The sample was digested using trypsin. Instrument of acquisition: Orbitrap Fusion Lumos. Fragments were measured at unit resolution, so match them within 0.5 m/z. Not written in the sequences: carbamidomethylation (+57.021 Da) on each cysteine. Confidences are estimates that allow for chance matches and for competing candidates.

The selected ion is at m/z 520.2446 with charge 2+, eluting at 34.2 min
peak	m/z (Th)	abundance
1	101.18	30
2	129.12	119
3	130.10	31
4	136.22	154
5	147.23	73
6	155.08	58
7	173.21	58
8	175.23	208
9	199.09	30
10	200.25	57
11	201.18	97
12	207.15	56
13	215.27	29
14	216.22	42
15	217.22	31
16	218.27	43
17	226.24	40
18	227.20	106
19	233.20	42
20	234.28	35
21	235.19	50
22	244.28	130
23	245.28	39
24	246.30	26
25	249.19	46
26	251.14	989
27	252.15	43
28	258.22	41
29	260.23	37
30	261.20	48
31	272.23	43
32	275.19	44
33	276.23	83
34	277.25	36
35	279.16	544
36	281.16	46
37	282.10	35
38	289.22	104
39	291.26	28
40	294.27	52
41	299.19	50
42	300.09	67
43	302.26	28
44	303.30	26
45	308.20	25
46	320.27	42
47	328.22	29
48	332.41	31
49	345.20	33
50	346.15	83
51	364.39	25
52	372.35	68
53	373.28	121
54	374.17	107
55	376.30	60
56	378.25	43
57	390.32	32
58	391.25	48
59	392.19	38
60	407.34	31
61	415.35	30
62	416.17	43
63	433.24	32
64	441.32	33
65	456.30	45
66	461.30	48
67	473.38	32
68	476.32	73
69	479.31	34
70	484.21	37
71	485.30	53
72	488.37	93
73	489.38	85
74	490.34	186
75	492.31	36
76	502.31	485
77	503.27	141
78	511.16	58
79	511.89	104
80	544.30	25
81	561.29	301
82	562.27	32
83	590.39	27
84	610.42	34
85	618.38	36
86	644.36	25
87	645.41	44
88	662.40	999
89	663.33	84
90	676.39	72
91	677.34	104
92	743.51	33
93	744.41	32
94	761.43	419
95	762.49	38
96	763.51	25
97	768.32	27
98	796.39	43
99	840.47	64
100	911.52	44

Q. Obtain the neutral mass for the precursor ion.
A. That works out to 1038.475 Da: (m/z − 1.00728) × 2.

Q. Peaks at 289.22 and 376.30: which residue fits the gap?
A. They sit 87.08 apart, and that matches serine (S) (residue mass 87.03).

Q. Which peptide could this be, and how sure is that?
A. DYVTANSNR
Assignment confidence: 99%

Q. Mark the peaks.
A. 136.22 (Imm-Y), 175.23 (y1), 251.14 (a2), 261.20 (b2-H2O), 279.16 (b2), 289.22 (y2), 376.30 (y3), 378.25 (b3), 461.30 (b4-H2O), 479.31 (b4), 490.34 (y4), 544.30 (y5-NH3), 561.29 (y5), 562.27 (y5 isotope), 644.36 (y6-H2O), 662.40 (y6), 663.33 (y6 isotope), 761.43 (y7), 762.49 (y7 isotope)

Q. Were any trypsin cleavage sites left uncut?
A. No missed sites.